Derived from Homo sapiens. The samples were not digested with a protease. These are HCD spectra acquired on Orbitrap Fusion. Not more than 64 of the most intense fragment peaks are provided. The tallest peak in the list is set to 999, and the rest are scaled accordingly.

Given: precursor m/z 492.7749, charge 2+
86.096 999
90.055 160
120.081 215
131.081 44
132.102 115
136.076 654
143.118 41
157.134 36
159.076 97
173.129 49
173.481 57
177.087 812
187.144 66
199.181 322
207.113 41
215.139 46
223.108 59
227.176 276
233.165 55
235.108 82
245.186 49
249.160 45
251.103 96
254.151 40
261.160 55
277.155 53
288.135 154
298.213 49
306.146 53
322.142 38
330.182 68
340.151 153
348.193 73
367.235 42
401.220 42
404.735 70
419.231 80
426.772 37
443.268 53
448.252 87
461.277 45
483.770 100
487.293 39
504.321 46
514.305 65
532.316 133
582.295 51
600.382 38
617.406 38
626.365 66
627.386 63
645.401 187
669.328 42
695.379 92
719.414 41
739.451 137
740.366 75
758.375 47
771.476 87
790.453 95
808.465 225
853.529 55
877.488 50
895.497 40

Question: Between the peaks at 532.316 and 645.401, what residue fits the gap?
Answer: The spacing comes out at 113.085. That corresponds to leucine or isoleucine (L/I), residue mass 113.084.

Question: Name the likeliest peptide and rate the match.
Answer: LLASFLYSA
Certainty: 0.99

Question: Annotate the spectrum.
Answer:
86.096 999 Imm-L/I
90.055 160 y1
120.081 215 Imm-F
131.081 44 ?
132.102 115 ?
136.076 654 Imm-Y
143.118 41 ?
157.134 36 ?
159.076 97 y2-H2O
173.129 49 ?
173.481 57 ?
177.087 812 y2
187.144 66 ?
199.181 322 a2
207.113 41 SF-CO internal
215.139 46 ?
223.108 59 YS-CO internal
227.176 276 b2
233.165 55 FL-CO internal
235.108 82 SF internal
245.186 49 ?
249.160 45 LY-CO internal
251.103 96 YS internal
254.151 40 ?
261.160 55 FL internal
277.155 53 LY internal
288.135 154 ASF-H2O internal
298.213 49 b3
306.146 53 ASF internal
322.142 38 y3-H2O
330.182 68 SFL-H2O internal
340.151 153 y3
348.193 73 SFL internal
367.235 42 b4-H2O
401.220 42 ?
404.735 70 ?
419.231 80 LASF internal
426.772 37 ?
443.268 53 ?
448.252 87 ?
461.277 45 ?
483.770 100 parent-H2O(2+)
487.293 39 ?
504.321 46 a5
514.305 65 b5-H2O
532.316 133 b5
582.295 51 y5-H2O
600.382 38 ?
617.406 38 a6
626.365 66 ?
627.386 63 b6-H2O
645.401 187 b6
669.328 42 y6-H2O
695.379 92 ?
719.414 41 ?
739.451 137 ?
740.366 75 y7-H2O
758.375 47 y7
771.476 87 ?
790.453 95 b7-H2O
808.465 225 b7
853.529 55 ?
877.488 50 b8-H2O
895.497 40 b8

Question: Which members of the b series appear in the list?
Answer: b2, b3, b5, b6, b7 and b8.

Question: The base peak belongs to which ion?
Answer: m/z 86.096 = Imm-L/I; the immonium ion of leucine or isoleucine.

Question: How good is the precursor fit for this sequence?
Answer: From the calculated m/z, 492.7737, an error of +2.5 ppm follows.